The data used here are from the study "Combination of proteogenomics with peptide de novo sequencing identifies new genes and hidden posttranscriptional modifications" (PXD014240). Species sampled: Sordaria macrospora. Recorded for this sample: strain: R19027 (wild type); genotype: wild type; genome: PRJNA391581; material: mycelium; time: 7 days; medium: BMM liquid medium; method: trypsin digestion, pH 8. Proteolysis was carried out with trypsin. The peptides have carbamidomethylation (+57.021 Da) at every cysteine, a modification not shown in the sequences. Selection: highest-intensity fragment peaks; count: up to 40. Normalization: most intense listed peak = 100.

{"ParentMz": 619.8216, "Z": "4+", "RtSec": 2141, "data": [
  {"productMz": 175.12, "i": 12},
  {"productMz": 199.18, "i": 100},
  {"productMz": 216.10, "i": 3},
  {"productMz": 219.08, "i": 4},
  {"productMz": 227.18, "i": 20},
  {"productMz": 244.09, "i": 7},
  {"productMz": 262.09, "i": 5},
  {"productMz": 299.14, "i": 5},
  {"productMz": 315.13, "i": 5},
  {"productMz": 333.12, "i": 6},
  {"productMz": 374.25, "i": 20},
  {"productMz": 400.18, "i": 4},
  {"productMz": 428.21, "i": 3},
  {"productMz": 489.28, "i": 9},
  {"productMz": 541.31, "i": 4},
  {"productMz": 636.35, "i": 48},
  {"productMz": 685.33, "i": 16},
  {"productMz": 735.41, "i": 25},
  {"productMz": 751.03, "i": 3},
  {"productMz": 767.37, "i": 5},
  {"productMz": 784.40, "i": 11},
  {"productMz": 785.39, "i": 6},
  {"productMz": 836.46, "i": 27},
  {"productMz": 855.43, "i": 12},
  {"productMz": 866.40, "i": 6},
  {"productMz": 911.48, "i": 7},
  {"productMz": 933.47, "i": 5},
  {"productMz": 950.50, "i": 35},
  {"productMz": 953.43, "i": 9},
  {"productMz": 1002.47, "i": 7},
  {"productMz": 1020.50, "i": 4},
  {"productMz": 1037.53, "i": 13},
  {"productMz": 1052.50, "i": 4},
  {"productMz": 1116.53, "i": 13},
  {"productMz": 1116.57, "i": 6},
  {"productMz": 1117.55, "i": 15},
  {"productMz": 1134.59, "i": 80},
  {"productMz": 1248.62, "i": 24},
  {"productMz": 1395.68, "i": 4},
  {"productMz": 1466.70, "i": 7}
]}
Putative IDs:
#1 LIGDAAKNQVAM[Oxidation]NPSNTVFDAKR | 0.99
Mods: oxidation on M12
Formula: C105H174N32O35S
Theoretical neutral mass: 2475.2540 Da
Error: +1.3 ppm
Matched intensity: 81%
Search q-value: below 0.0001
From protein: Heat shock protein 70 (SMACR_08900, A0A8S8ZGZ7)
Protein positions: 48-70
Species: Sordaria macrospora
Precursor neutral mass: 2475.257 Da
Residues whose order the peaks leave open: G3-Q9, A21-K22
Peak identities: [(175.12, "y1+"), (199.18, "a2+"), (216.10, "internal NT"), (219.08, "internal AM[Oxidation]"), (227.18, "b2+"), (244.09, "internal GDA"), (262.09, "internal M[Oxidation]N"), (299.14, "internal NPS"), (315.13, "internal GDAA"), (333.12, "internal AM[Oxidation]N"), (374.25, "y3+"), (400.18, "internal PSNT"), (489.28, "y4+"), (636.35, "y5+"), (735.41, "y6+"), (836.46, "y7+"), (911.48, "b9+"), (933.47, "y8-NH3+"), (950.50, "y8+"), (1020.50, "y9-NH3+"), (1037.53, "y9+"), (1116.57, "y10-H2O+"), (1134.59, "y10+"), (1248.62, "y11+"), (1395.68, "y12+"), (1466.70, "y13+")]